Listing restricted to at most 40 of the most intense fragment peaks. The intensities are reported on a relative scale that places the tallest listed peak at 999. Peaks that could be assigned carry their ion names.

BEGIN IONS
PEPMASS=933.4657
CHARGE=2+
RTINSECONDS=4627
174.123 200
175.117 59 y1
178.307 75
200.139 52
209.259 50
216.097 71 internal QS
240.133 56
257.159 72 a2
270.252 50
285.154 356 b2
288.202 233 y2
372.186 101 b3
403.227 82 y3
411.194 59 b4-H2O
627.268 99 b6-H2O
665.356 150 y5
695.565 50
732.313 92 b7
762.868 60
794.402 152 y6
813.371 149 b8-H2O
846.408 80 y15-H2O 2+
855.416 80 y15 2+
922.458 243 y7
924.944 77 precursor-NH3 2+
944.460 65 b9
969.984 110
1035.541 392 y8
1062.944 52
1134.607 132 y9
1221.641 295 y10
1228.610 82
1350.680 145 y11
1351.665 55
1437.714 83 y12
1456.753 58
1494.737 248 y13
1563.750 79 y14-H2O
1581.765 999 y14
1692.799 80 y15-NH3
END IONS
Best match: [+57.0215]-VQSGSESVIQEYVDLR (medium)

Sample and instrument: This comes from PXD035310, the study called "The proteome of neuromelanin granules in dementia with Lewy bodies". Species sampled: Homo sapiens. The digesting enzyme was trypsin. Fragmentation by HCD; spectra measured on Orbitrap Fusion Lumos.